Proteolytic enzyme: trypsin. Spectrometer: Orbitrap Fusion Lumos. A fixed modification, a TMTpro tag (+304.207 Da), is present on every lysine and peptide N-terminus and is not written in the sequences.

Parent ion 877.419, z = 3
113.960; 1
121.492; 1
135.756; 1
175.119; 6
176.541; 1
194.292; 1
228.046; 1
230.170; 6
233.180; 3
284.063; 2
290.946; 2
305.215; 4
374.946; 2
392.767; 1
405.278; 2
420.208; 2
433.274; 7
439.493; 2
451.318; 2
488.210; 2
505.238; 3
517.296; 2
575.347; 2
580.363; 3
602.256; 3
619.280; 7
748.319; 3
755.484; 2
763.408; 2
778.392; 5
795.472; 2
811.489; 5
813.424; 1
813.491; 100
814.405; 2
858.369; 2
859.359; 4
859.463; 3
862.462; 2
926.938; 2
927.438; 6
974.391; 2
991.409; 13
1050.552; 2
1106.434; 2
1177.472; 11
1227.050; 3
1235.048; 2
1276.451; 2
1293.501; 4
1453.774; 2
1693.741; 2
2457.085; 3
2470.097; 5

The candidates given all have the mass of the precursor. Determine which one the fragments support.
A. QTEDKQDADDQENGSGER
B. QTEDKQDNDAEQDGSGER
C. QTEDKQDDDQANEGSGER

Chosen: A (QTEDKQDADDQENGSGER).

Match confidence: 99%
Interpreted peaks:
y(1): 175.119
y(5): 505.238
y(6): 619.280
y(7): 748.319
y(9): 991.409
y(10): 1106.434
y(11): 1177.472
y(14)++: 926.938
b(1): 433.274
b(4): 778.392
b(7): 1453.774
y(5)-NH3: 488.210
y(6)-NH3: 602.256
y(8)-H2O: 858.369
y(8)-NH3: 859.359
y(9)-NH3: 974.391
b(2)-NH3: 517.296
a(1): 405.278
intact tag: 305.215